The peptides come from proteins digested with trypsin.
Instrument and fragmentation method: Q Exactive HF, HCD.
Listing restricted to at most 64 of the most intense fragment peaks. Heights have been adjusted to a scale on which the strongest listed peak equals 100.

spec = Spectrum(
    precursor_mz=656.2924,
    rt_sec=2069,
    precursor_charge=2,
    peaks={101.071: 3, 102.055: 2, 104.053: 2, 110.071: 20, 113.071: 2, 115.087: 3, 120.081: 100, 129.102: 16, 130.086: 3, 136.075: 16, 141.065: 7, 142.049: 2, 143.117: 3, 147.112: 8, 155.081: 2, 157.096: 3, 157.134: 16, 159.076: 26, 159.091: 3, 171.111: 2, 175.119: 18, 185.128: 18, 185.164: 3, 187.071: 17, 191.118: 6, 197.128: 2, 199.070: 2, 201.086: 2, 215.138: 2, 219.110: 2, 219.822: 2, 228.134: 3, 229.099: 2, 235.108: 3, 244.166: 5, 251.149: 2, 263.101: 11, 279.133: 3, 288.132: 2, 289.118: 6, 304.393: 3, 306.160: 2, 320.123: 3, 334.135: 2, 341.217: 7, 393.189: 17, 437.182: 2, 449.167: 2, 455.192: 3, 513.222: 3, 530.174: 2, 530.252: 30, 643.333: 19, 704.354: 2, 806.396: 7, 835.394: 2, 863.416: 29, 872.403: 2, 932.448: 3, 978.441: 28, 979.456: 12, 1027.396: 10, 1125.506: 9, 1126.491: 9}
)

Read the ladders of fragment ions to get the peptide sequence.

The precursor, m/z 656.2924 with charge state 2+, has neutral mass 1310.570 Da.

The y series is read from the C-terminus and starts from water plus a proton (19.018):
y1 175.119: +156.101 = R
y2 306.160: +131.041 = M
y3 393.189: +87.029 = S
y4 530.252: +137.063 = H
y5 643.333: +113.081 = L/I
y6 806.396: +163.063 = Y
y7 863.416: +57.020 = G
y8 978.441: +115.025 = D
y9 1125.506: +147.065 = F
Spacing between the final y ion and MH+: 186.07 = perhaps W, or A + D, or E + G (order unknown)

From the N-terminus, the b series, with one proton (1.007) as its origin:
b ion 187.071: +186.064 = perhaps W, or A + D, or E + G (order unknown)
b ion 334.135: +147.064 = F
b ion 449.167: +115.032 = D

Result: <186.064>FDGYLHSMR, incomplete where a mass is shown. I and L are not distinguished.

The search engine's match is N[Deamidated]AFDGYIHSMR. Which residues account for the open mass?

186.064: N[Deamidated]A, 186.064 by calculation
Peptide mass: 1310.571 Da (calculated).

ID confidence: near certain, 98%
Identified fragments:
120.08  F immonium
530.25  y4+
863.42  y7+
978.44  y8+
159.08  a2+
110.07  H immonium
643.33  y5+
175.12  y1+
187.07  b2+
393.19  y3+
136.08  Y immonium
263.10  int. FD
1125.51  y9+
806.40  y6+
191.12  int. AF-CO
235.11  int. FD-CO
513.22  y4-NH3+
320.12  int. FDG
219.11  int. AF
104.05  M immonium
251.15  int. IH
449.17  b4+
334.14  b3+
306.16  y2+